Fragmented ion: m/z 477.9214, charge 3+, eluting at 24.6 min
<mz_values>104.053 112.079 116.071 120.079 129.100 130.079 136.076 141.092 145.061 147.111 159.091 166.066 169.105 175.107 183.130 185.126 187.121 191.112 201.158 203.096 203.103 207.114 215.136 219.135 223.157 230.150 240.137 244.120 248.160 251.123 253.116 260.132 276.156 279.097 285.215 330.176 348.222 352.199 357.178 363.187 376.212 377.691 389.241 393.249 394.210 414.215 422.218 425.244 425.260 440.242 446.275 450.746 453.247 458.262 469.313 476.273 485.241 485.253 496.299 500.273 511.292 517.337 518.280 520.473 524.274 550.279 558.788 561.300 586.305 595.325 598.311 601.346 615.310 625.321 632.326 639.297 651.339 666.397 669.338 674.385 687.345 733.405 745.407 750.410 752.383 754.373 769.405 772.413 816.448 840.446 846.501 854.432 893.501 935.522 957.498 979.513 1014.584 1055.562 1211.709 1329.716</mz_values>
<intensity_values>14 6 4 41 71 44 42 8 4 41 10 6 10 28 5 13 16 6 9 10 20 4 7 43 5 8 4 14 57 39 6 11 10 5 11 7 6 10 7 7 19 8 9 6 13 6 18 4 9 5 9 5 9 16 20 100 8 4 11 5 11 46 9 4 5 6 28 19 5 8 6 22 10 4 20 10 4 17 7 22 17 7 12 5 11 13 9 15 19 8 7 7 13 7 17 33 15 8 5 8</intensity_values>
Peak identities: 147.111 (y1 +K), 276.156 (y2 +E), 389.241 (y3 +L), 518.280 (y4 +E), 632.326 (y5 +N), 745.407 (y6 +L), 816.448 (y7 +A), 979.513 (y8 +Y), 558.788 (y9^2 +H), 203.103 (b2 +TT), 453.247 (b4 +LH), 687.345 (b6 +YA), 500.273 (y4-H2O), 550.279 (y9-NH3^2), 669.338 (b6-H2O), 175.107 (a2), 352.199 (internal TLH), 357.178 (internal LNE), 414.215 (internal LHY), 485.253 (internal LHYA), 136.076 (imm Y)
Putative IDs: {"TTLHYALNELEK": 0.99}
Mods: none
Molecular formula: C64H102N16O21
Explained intensity: 23%
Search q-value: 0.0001
Observed mass: 1430.742 Da
Stretches of unproven order: none

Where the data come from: Proteins were digested with trypsin.